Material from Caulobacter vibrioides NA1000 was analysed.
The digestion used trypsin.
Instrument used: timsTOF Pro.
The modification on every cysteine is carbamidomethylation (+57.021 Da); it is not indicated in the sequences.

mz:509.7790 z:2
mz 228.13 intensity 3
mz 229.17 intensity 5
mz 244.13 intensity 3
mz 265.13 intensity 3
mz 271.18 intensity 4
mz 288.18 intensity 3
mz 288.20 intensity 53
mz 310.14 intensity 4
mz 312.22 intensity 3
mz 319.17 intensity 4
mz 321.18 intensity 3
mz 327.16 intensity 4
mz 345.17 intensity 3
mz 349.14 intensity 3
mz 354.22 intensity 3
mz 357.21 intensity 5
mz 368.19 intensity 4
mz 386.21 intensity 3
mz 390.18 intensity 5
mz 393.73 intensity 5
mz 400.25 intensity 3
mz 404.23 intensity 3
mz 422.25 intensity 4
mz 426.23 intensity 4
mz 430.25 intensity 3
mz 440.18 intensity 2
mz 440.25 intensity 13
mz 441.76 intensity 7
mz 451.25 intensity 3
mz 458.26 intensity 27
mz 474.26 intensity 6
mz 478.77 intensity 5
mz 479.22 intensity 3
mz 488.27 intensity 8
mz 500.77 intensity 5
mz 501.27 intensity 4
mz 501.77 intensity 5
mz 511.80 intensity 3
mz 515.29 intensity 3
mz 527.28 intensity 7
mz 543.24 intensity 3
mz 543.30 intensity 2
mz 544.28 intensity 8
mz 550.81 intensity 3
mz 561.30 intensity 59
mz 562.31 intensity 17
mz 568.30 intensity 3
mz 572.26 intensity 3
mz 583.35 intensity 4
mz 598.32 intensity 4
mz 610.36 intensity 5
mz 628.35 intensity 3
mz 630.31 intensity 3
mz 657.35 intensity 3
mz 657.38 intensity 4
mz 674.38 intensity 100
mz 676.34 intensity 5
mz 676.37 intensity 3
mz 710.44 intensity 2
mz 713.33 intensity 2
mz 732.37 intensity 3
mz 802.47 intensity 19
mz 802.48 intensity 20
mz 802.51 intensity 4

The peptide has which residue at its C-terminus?
R, arginine.

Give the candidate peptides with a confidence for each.
1. TDKLSADLR (0.99)

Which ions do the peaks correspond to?
| m/z | ion |
|---|---|
| 244.13 | int DK |
| 271.18 | y2-NH3 |
| 288.20 | y2 |
| 345.17 | b3 |
| 357.21 | int DKL |
| 400.25 | int KLSA |
| 440.25 | b4-H2O |
| 458.26 | b4 |
| 474.26 | y4 |
| 500.77 | precursor-H2O^2+ |
| 501.27 | precursor-NH3^2+ |
| 501.77 | precursor-NH3^2+ isotope |
| 527.28 | b5-H2O |
| 561.30 | y5 |
| 598.32 | b6-H2O |
| 657.35 | y6-NH3 |
| 674.38 | y6 |
| 802.48 | y7 |

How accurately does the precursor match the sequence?
The calculated m/z comes out at 509.7800, for an error of -2.0 ppm.

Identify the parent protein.
Porin (CCNA_02741, A0A0H3CBE4), residues 197 to 205.

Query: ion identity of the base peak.
At m/z 674.38: y6, corresponding to the last 6 residues (LSADLR), charge 1+.